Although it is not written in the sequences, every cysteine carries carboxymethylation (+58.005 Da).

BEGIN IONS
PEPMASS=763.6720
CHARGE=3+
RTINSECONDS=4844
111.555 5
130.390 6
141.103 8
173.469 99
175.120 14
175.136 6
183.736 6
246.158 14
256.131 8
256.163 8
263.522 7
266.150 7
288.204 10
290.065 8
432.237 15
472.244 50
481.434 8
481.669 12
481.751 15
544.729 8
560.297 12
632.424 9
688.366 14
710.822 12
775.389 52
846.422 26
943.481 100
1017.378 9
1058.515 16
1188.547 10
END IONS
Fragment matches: 175.12 [y1]; 246.16 [y2]; 256.13 [int PAS]; 432.24 [y3]; 472.24 [y8^2]; 560.30 [y4]; 775.39 [y6]; 846.42 [y7]; 943.48 [y8]; 1058.52 [y9]
Best hit: ESLGPDSSSGGQEDPASQQWAR [very likely, 90%]
Modified residues: none
Molecular formula: C93H141N29O39
Theoretical neutral mass: 2287.9941 Da
Intensity explained: 54%
Bonds covered: 8 of 21
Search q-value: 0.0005
Source protein: Fibroblast growth factor receptor-like 1 (FGFRL1, Q8N441)
Measured neutral mass: 2287.994 Da
Stretches of unproven order: E1-E13, S17-Q18

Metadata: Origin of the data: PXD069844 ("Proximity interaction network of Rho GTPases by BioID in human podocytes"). This one is from Homo sapiens. The sample: material: immortalized podocytes, streptavidin pulldown; treatment: BioID bait Rac1; genotype: wild type. Cleaved with trypsin. The experiment used Orbitrap Fusion as its mass spectrometer.